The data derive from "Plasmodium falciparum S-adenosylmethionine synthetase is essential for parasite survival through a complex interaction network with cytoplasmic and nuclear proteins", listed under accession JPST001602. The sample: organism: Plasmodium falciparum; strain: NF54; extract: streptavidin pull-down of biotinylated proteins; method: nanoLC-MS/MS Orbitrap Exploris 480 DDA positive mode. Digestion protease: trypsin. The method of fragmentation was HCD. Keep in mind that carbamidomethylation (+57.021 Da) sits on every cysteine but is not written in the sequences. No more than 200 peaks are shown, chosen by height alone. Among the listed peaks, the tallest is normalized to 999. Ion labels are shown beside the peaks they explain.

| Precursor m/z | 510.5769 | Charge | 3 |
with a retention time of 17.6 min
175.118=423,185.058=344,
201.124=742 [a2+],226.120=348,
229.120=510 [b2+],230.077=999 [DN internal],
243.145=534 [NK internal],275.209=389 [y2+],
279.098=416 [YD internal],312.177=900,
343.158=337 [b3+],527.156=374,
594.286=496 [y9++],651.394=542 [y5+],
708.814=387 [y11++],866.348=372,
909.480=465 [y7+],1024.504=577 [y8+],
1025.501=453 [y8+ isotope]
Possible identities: {"IDNYDEEYVNKK": "99%"}
Modifications: none
Chemical formula: C67H100N16O25
Theoretical neutral mass: 1528.7046 Da
Intensity explained: 71%
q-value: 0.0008
Precursor neutral mass: 1528.709 Da
Order not fixed by the main ion series: Y8-N10